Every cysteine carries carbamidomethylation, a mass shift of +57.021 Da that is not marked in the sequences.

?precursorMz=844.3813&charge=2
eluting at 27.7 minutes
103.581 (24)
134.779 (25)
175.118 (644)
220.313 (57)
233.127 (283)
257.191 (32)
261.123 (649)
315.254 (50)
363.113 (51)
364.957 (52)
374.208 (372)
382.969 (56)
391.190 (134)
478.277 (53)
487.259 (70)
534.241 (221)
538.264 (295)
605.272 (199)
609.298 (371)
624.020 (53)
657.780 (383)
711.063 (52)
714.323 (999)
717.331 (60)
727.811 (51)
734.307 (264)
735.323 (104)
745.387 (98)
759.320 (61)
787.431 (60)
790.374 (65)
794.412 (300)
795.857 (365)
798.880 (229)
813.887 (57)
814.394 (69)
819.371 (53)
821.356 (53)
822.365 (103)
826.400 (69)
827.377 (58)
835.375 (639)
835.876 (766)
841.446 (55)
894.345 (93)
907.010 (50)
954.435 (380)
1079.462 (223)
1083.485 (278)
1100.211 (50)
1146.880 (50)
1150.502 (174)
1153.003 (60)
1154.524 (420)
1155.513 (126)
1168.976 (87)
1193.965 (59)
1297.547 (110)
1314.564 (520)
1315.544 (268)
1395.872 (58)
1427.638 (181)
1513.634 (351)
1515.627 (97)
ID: PYICAECGKAFTDR
Reliability: 0.99
Modified residues: only the fixed ones
Molecular formula: C72H110N20O23S2
Matched peaks:
103.581 (24) "unassigned"
134.779 (25) "unassigned"
175.118 (644) "y1"
220.313 (57) "unassigned"
233.127 (283) "a2"
257.191 (32) "unassigned"
261.123 (649) "b2"
315.254 (50) "unassigned"
363.113 (51) "unassigned"
364.957 (52) "unassigned"
374.208 (372) "b3"
382.969 (56) "unassigned"
391.190 (134) "y3"
478.277 (53) "unassigned"
487.259 (70) "unassigned"
534.241 (221) "b4"
538.264 (295) "y4"
605.272 (199) "b5"
609.298 (371) "y5"
624.020 (53) "unassigned"
657.780 (383) "y11++"
711.063 (52) "unassigned"
714.323 (999) "y12++"
717.331 (60) "unassigned"
727.811 (51) "unassigned"
734.307 (264) "b6"
735.323 (104) "unassigned"
745.387 (98) "unassigned"
759.320 (61) "unassigned"
787.431 (60) "unassigned"
790.374 (65) "unassigned"
794.412 (300) "y7"
795.857 (365) "y13++"
798.880 (229) "unassigned"
813.887 (57) "unassigned"
814.394 (69) "unassigned"
819.371 (53) "unassigned"
821.356 (53) "unassigned"
822.365 (103) "unassigned"
826.400 (69) "unassigned"
827.377 (58) "unassigned"
835.375 (639) "p-H2O++"
835.876 (766) "p-NH3++"
841.446 (55) "unassigned"
894.345 (93) "b7"
907.010 (50) "unassigned"
954.435 (380) "y8"
1079.462 (223) "b9"
1083.485 (278) "y9"
1100.211 (50) "unassigned"
1146.880 (50) "unassigned"
1150.502 (174) "b10"
1153.003 (60) "unassigned"
1154.524 (420) "y10"
1155.513 (126) "unassigned"
1168.976 (87) "unassigned"
1193.965 (59) "unassigned"
1297.547 (110) "unassigned"
1314.564 (520) "y11"
1315.544 (268) "unassigned"
1395.872 (58) "unassigned"
1427.638 (181) "y12"
1513.634 (351) "b13"
1515.627 (97) "unassigned"

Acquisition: The sample: run type: standard. Peptide fragmentation: HCD. Origin: chemical peptide synthesis.